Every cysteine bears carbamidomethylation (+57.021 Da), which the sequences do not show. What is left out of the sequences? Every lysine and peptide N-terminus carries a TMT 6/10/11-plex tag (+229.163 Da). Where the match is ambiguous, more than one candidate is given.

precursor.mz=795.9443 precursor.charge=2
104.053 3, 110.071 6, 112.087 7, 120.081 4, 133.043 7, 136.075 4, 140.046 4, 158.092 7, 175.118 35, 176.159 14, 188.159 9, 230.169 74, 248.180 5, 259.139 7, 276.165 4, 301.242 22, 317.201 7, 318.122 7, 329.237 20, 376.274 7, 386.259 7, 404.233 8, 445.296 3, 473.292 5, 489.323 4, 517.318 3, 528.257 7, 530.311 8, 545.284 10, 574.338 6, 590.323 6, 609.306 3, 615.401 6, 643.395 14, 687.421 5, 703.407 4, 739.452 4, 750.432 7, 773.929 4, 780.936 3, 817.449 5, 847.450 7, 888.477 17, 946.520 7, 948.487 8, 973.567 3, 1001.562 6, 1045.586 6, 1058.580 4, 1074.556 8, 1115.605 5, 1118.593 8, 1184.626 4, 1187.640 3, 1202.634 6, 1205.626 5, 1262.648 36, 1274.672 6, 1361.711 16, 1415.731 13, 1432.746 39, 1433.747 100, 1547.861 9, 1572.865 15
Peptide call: VGSGIMNLGGSLTR, probability 99%
Modifications: only the fixed ones
Formula: C64[13C]4H120N19[15N]O21S
Calculated mass: 1589.8762 Da
Precursor error: -1.4 ppm
Intensity explained: 48%
Bonds covered: 13 of 13
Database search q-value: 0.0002
Neutral mass: 1589.874 Da
Order not shown by the fragments: none
Explained peaks: 104.053 -> imm. M; 112.087 -> imm. R-NH3; 158.092 -> y1-NH3; 175.118 -> y1; 230.169 -> cleaved tag; 259.139 -> y2-NH3; 276.165 -> y2; 301.242 -> a1; 329.237 -> b1; 386.259 -> b2; 445.296 -> a3; 473.292 -> b3; 530.311 -> b4; 590.323 -> y6; 615.401 -> a5; 643.395 -> b5; 703.407 -> y7; 817.449 -> y8; 888.477 -> b7; 948.487 -> y9; 973.567 -> a8; 1001.562 -> b8; 1058.580 -> b9; 1115.605 -> b10; 1118.593 -> y11; 1184.626 -> b11-H2O; 1202.634 -> b11; 1205.626 -> y12; 1262.648 -> y13

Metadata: Taxon: Nematostella vectensis. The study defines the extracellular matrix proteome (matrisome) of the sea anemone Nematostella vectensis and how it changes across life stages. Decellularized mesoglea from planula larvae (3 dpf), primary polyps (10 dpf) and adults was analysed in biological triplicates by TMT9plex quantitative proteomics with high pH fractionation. Sample conditions: material: decellularized mesoglea (extracellular matrix). Digestion: trypsin. MS used: Q Exactive.